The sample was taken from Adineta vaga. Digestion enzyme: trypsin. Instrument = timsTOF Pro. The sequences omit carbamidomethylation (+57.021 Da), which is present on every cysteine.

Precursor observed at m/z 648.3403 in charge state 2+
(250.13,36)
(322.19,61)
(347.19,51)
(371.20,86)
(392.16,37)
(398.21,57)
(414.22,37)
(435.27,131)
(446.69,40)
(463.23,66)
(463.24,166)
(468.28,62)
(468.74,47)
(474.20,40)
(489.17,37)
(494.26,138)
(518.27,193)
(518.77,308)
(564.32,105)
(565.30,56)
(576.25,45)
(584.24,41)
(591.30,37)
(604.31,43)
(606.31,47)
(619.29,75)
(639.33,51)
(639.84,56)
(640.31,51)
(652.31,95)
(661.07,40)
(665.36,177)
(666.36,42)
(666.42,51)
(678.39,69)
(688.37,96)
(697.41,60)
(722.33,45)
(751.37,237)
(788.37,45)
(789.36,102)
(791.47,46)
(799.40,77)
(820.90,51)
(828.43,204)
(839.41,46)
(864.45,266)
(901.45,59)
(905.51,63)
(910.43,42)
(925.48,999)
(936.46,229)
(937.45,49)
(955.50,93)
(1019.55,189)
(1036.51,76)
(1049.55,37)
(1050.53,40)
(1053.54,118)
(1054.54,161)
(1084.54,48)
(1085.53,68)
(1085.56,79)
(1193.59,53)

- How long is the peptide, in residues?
  10 amino acid residues.

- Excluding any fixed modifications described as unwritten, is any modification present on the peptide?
  No, there is none to report.

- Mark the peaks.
    925.48 y7
  828.43 y6
  518.27 y8-H2O++
  665.36 y5
  463.24 y7++
  435.27 y3
  1053.54 y8
  564.32 y4
  371.20 b3
  1036.51 y8-NH3
  639.33 parent-H2O++

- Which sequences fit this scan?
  {"IEQPYTEIFR": 0.99}

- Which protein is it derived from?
  Tubulin--tyrosine ligase-like protein 12 SET-like domain-containing protein (EDS130_LOCUS11679, A0A814BJ91, Adineta ricciae), residues 213 to 222 (not unique: other genes encoding it, 1).

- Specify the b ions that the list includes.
  b3.

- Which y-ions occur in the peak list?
  y3, y4, y5, y6, y7 and y8.